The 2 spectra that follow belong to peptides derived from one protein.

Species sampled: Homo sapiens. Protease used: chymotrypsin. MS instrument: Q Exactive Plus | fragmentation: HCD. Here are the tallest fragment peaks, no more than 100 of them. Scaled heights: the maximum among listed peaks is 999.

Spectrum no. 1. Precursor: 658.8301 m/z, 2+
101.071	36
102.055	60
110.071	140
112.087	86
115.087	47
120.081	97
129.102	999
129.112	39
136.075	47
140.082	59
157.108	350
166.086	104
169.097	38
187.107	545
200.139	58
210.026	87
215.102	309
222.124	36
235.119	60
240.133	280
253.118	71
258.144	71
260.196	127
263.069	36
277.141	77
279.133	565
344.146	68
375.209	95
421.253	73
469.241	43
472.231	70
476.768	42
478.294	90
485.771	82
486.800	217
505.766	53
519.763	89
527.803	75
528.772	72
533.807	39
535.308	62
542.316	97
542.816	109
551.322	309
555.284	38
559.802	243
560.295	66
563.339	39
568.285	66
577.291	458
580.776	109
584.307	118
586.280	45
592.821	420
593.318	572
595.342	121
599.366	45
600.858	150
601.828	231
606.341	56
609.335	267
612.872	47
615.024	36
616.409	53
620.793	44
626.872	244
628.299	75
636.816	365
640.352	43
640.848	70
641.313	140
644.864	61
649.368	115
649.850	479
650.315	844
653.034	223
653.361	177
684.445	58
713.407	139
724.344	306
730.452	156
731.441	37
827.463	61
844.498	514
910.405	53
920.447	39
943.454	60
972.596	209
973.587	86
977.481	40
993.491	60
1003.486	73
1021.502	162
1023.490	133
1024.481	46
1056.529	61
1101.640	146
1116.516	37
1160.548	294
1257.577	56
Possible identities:
  RHLADRMGTPY: 99%
Peak identities: 650.315 = p-NH3²⁺, 593.318 = b(5), 279.133 = y(2), 724.344 = y(6), 1160.548 = y(10), 1021.502 = b(9)-NH3, 110.071 = immonium H, 1023.490 = y(9), 580.776 = y(10)²⁺, 375.209 = b(6)²⁺, 478.294 = b(4), 519.763 = b(9)²⁺, 112.087 = immonium R-NH3, 277.141 = b(2)-NH3, 568.285 = b(10)²⁺, 910.405 = y(8), 136.075 = immonium Y, 469.241 = b(8)²⁺, 129.112 = a(1), 920.447 = b(8)-NH3

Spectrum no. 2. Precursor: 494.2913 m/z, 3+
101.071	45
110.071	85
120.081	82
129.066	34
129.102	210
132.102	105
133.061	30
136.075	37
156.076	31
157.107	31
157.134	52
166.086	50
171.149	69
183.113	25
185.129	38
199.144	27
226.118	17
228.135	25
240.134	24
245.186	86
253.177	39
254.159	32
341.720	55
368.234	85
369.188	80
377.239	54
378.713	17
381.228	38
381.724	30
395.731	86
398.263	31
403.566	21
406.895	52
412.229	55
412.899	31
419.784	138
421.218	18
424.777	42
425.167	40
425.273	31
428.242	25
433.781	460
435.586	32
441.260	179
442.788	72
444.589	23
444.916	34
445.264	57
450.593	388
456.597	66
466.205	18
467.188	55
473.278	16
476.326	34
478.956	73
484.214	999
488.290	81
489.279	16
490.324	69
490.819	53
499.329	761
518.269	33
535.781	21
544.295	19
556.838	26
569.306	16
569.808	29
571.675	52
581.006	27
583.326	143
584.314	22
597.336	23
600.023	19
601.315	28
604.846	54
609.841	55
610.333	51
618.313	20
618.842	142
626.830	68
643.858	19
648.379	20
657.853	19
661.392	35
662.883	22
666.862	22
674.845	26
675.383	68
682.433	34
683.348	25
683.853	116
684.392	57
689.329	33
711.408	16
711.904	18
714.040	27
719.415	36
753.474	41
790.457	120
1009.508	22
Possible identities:
  RPDDPARKTKALL: 99%
Peak identities: 484.214 = b(4), 499.329 = y(9)²⁺, 583.326 = b(10)²⁺, 618.842 = b(11)²⁺, 132.102 = y(1), 245.186 = y(2), 488.290 = p-H2O³⁺, 369.188 = b(3), 490.324 = y(9)-H2O²⁺, 675.383 = b(12)²⁺, 467.188 = b(4)-NH3, 609.841 = b(11)-H2O²⁺, 490.819 = y(9)-NH3²⁺, 610.333 = b(11)-NH3²⁺, 425.167 = int. PDDP, 682.433 = int. PARKTK, 254.159 = b(2), 556.838 = y(10)²⁺, 662.883 = y(12)²⁺, 466.205 = b(4)-H2O

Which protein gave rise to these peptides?
Dynamin-1 (DNM1, Q05193).

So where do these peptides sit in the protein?
RHLADRMGTPY (266-276), RPDDPARKTKALL (318-330).

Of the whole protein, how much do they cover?
Together they cover 24 out of 864 residues (3%).